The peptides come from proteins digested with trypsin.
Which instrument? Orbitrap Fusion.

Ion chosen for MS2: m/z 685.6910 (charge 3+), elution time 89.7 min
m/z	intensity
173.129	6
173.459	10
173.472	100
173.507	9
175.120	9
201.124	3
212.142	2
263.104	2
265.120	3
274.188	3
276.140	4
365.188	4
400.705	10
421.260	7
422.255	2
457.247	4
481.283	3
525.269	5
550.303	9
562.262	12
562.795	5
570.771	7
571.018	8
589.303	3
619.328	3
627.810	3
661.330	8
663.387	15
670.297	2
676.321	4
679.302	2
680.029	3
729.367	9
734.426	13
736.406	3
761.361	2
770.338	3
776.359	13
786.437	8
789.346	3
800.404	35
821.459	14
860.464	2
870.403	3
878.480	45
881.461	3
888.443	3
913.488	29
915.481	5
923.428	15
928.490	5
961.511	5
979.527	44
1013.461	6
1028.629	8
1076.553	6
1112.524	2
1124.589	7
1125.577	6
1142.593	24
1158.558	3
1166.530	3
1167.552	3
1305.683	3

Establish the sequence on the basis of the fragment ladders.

Neutral mass 2054.051 Da (precursor m/z 685.6910, 3+).

Beginning at water plus a proton (19.018), read the y ions from the C-terminus:
y1 175.120: +156.102 = R
y2 274.188: +99.068 = V
y3 421.260: +147.072 = F
y4 550.303: +129.043 = E
y5 663.387: +113.084 = L/I
y6 734.426: +71.039 = A
y7 821.459: +87.033 = S
y8 878.480: +57.021 = G
y9 979.527: +101.047 = T
y10 1142.593: +163.066 = Y
The last y ion falls 912.47 short of MH+, which corresponds to unidentified residues

Series: b; read from: N-terminus; start: a proton (1.007):
b2 276.140: +275.133 = tentatively F + Q, or K + M(+15.99), order unknown
b 729.367: +453.227 = unidentified residues
b 800.404: +71.037 = A
b 913.488: +113.084 = L/I
b 1076.553: +163.065 = Y

Together the steps give [gap 275.133][gap 453.227]ALYTGSALEFVR, with each open stretch written as its mass. L is written for L/I.

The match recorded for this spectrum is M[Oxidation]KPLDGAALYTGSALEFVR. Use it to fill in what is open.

Gap 275.133 -> M[Oxidation]K (275.130)
Gap 453.227 -> PLDGA (453.222)
Peptide mass: 2054.051 Da (calculated).

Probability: 99%
Annotation:
| m/z | ion |
|---|---|
| 175.120 | y1 |
| 212.142 | b2-64 |
| 265.120 | YT internal |
| 274.188 | y2 |
| 276.140 | b2 |
| 365.188 | b7^2 |
| 400.705 | b8^2 |
| 421.260 | y3 |
| 457.247 | b9^2 |
| 525.269 | PLDGAA internal |
| 550.303 | y4 |
| 562.795 | y10-18^2 |
| 589.303 | b11^2 |
| 661.330 | b13^2 |
| 663.387 | y5 |
| 729.367 | b7 |
| 734.426 | y6 |
| 736.406 | b8-64 |
| 800.404 | b8 |
| 821.459 | y7 |
| 860.464 | y8-18 |
| 878.480 | y8 |
| 881.461 | y17-18^2 |
| 913.488 | b9 |
| 961.511 | y9-18 |
| 979.527 | y9 |
| 1076.553 | b10 |
| 1124.589 | y10-18 |
| 1125.577 | y10-17 |
| 1142.593 | y10 |